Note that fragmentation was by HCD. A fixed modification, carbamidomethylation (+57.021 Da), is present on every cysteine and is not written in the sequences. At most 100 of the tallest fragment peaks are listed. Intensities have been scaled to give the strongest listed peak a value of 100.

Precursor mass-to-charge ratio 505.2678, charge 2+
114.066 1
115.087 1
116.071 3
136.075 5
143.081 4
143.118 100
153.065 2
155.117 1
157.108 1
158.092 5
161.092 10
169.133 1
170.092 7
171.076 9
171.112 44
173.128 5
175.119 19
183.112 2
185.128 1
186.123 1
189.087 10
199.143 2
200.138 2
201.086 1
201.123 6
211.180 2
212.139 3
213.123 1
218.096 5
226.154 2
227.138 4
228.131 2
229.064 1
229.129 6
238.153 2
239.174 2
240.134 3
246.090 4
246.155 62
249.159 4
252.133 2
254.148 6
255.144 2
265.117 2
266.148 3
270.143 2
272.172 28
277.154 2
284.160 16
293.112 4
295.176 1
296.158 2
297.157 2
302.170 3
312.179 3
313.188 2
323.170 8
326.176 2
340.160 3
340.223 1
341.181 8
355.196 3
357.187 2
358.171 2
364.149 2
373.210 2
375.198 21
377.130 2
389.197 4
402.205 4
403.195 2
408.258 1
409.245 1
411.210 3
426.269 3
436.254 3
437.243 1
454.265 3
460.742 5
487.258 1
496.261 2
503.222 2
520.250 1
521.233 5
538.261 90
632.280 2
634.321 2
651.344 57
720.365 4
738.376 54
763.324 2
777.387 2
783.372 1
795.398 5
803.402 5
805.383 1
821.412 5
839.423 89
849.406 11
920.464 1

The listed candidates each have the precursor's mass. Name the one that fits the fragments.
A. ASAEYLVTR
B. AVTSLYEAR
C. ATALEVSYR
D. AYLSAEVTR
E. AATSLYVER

B (AVTSLYEAR). Number of matched b and y ions: 1 for A, 9 for B, 1 for C, 1 for D and 2 for E.

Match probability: 0.99
Explained peaks: 143.118 -> a2, 538.261 -> y4, 839.423 -> y7, 246.155 -> y2, 651.344 -> y5, 738.376 -> y6, 171.112 -> b2, 375.198 -> y3, 175.119 -> y1, 284.160 -> int. TSL-H2O, 189.087 -> int. TS, 161.092 -> int. TS-CO, 171.076 -> int. TS-H2O, 341.181 -> b4-H2O, 254.148 -> b3-H2O, 201.123 -> int. VT, 229.129 -> y2-NH3, 821.412 -> y7-H2O, 521.233 -> y4-NH3, 460.742 -> y8-H2O^2+, 158.092 -> y1-NH3, 173.128 -> int. VT-CO, 136.075 -> imm(Y), 293.112 -> int. YE, 720.365 -> y6-H2O, 249.159 -> int. LY-CO, 454.265 -> b5-H2O, 411.210 -> y7-H2O^2+, 302.170 -> int. TSL, 326.176 -> y5^2+, 277.154 -> int. LY, 496.261 -> precursor-H2O^2+, 357.187 -> y3-H2O, 265.117 -> int. YE-CO, 358.171 -> y3-NH3, 634.321 -> y5-NH3, 364.149 -> int. YEA, 183.112 -> int. VT-H2O, 201.086 -> int. EA, 157.108 -> y1-H2O, 520.250 -> y4-H2O